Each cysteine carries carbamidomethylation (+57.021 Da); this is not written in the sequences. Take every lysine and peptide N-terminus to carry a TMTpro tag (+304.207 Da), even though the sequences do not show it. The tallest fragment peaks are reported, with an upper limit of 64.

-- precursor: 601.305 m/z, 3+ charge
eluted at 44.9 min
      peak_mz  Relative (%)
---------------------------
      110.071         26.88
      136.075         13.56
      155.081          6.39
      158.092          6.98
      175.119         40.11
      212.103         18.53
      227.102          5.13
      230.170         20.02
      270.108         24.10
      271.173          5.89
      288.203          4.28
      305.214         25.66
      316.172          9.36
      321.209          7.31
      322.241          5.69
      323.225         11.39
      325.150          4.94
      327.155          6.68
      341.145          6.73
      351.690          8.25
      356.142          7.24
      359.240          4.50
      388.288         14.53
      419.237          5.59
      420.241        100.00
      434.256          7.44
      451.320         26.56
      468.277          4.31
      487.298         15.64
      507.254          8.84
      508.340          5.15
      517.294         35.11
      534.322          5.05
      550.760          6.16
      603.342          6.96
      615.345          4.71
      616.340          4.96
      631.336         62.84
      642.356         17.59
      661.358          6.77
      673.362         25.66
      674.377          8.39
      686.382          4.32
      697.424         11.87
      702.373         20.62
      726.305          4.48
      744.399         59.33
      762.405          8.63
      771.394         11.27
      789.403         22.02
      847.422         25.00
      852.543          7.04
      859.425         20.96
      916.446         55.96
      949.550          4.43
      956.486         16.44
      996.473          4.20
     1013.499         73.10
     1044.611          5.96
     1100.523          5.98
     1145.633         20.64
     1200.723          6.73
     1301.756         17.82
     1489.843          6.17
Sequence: DPNASPGDAGEQAIR
Confidence in the match: 99%
Competing matches: n/a
Modified residues: only the fixed ones; Monoisotopic mass: 1800.8927 Da; Matched intensity: 65%; Bonds covered: 14 of 14; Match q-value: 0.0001; Source protein: Vinculin (Vcl, Q64727); Location: 286-300; Species: Mus musculus; Neutral mass: 1800.893 Da; Order not fixed by the main ion series: none
Interpreted peaks:
y1 175.119
y2 288.203
y3 359.240
y4 487.298
y5 616.340
y6 673.362
y7 744.399
y8 859.425
y9 916.446
y10 1013.499
y10²⁺ 507.254
y11 1100.523
b1 420.241
b2 517.294
b3 631.336
b4 702.373
b5 789.403
y1-NH3 158.092
y2-NH3 271.173
y10-NH3 996.473
b5-H2O 771.394
a3 603.342
a4 674.377
int PG 155.081
int PN 212.103
int PGD 270.108
int PGDA 341.145
intact tag 305.214

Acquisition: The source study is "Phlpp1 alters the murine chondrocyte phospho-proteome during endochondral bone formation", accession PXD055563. The material is from Mus musculus. Sample conditions: material: chondrocytes; extract: total protein (unenriched); fraction: 07. Proteins were proteolysed with trypsin. The data come from Orbitrap Fusion Lumos.